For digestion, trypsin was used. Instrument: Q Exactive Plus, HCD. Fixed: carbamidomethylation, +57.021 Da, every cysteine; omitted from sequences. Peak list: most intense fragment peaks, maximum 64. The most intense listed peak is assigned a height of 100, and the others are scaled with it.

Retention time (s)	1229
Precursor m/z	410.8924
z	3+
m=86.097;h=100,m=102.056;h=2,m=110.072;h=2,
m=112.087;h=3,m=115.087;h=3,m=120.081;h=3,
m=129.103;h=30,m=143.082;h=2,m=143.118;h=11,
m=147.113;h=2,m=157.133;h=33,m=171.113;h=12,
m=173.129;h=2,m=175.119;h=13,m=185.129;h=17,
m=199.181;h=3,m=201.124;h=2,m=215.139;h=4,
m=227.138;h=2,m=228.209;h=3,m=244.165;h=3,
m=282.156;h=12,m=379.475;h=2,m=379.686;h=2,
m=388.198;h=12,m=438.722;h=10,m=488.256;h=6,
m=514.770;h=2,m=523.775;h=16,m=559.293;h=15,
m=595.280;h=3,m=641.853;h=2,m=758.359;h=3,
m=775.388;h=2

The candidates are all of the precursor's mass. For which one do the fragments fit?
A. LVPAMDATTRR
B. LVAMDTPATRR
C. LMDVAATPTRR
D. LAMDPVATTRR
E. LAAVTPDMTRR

E; LAAVTPDMTRR.

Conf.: very high
Fragment annotation: 175.119 is y1; 282.156 is y4++; 775.388 is y6; 388.198 is y6++; 438.722 is y7++; 488.256 is y8++; 523.775 is y9++; 559.293 is y10++; 185.129 is b2; 758.359 is y6-NH3; 379.686 is y6-NH3++; 514.770 is y9-H2O++; 157.133 is a2; 115.087 is internal-AA-CO; 143.082 is internal-AA; 143.118 is internal-AV-CO; 171.113 is internal-AV; 173.129 is internal-VT-CO; 201.124 is internal-VT; 86.097 is imm L/I; 112.087 is imm R-NH3